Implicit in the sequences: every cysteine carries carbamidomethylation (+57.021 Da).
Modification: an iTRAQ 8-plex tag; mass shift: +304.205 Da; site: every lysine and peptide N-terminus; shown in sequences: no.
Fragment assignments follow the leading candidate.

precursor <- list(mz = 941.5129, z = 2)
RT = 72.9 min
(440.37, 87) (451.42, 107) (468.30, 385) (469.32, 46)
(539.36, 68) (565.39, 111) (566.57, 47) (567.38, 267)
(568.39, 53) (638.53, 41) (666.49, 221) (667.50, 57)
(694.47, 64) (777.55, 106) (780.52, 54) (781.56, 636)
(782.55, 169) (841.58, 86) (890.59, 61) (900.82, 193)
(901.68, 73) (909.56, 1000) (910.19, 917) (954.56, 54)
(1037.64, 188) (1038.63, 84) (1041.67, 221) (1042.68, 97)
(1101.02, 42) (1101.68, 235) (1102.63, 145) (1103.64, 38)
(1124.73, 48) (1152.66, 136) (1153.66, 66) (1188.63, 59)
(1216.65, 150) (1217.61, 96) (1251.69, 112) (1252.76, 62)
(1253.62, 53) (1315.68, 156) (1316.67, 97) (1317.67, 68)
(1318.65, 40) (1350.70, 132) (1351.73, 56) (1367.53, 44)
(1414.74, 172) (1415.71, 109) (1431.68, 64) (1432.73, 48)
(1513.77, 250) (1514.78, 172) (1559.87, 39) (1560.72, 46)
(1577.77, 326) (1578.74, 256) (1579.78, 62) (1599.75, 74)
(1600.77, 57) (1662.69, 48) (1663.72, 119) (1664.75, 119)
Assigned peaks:
  451.42 y1 +K
  565.39 y2 +N
  694.47 y3 +E
  841.58 y4 +M[Oxidation]
  954.56 y5 +L
  1101.68 y6 +F
  1216.65 y7 +D
  1315.68 y8 +V
  1414.74 y9 +V
  468.30 b1 +Y
  567.38 b2 +V
  666.49 b3 +V
  781.56 b4 +D
  1041.67 b6 +FL
  1188.63 b7 +M[Oxidation]
  1317.67 b8 +E
  1431.68 b9 +N
  440.37 a1
  539.36 a2
  638.53 a3
  469.32 b1+i
  566.57 y2+i
  568.39 b2+i
  667.50 b3+i
  782.55 b4+i
  1042.68 b6+i
  1102.63 y6+i
  1217.61 y7+i
  1316.67 y8+i
  1318.65 b8+i
  1415.71 y9+i
  1432.73 b9+i
Possible identities: {"YVVDFLM[Oxidation]ENK": "confident, 99%"}
Formula: C72[13C]14H136N18[15N]2O24S; Calculated monoisotopic mass: 1881.0167 Da; Precursor error: -2.9 ppm; Matched intensity: 46%; Bonds covered: 9 of 9; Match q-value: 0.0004; Observed mass: 1881.011 Da; Order not shown by the fragments: none

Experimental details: Sample organism: Rattus rattus. Digest: trypsin. The mass spectrometer used was LTQ Orbitrap Velos, with CID as the fragmentation method. Fragment m/z values are accurate only to about 0.5.